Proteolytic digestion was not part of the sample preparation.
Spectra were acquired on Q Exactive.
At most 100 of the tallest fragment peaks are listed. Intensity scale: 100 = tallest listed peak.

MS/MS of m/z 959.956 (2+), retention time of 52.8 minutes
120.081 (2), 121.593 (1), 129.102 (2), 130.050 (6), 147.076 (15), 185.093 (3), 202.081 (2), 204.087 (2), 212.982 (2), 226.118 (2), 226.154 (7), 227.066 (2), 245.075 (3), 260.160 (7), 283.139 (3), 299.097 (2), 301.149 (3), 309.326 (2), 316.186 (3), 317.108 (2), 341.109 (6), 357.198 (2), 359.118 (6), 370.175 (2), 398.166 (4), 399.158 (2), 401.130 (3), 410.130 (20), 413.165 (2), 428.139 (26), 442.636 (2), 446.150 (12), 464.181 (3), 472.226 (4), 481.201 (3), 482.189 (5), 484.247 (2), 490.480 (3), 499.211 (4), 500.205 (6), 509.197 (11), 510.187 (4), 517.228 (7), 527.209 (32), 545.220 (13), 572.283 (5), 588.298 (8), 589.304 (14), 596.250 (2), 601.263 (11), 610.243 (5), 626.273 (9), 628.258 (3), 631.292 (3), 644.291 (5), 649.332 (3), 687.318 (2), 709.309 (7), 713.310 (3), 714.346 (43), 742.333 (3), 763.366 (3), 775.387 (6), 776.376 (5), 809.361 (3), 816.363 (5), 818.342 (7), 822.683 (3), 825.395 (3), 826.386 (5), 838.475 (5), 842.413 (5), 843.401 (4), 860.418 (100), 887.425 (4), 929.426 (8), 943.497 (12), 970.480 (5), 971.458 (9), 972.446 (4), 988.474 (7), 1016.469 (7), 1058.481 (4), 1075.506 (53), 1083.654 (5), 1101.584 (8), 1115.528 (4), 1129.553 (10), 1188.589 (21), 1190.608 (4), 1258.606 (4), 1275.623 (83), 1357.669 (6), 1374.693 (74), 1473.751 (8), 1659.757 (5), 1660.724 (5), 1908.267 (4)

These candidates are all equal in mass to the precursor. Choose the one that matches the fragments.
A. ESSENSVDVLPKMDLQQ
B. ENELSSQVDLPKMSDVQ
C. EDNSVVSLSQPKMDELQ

Result: C, EDNSVVSLSQPKMDELQ. Matched ions (b and y): 1 for A, 3 for B and 16 for C.

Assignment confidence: 99%
Assignments: y1 147.076, y2 260.160, y6 763.366, y7 860.418, y8 988.474, y9 1075.506, y10 1188.589, y11 1275.623, y12 1374.693, y13 1473.751, b2 245.075, b3 359.118, b4 446.150, b5 545.220, b6 644.291, b15 1659.757, y1-NH3 130.050, y7-H2O 842.413, y7-NH3 843.401, y8-NH3 971.458, y9-NH3 1058.481, y11-NH3 1258.606, y12-NH3 1357.669, b2-H2O 227.066, b3-H2O 341.109, b4-H2O 428.139, b5-H2O 527.209, b6-H2O 626.273, b7-H2O 713.310, b8-H2O 826.386, a5 517.228, internal NS 202.081, internal QP 226.118, internal PK 226.154, internal NSV-H2O 283.139, internal DNS-H2O 299.097, internal NSV 301.149, internal DNS 317.108, internal PKM 357.198, internal PKMDE 601.263, internal PKMDEL 714.346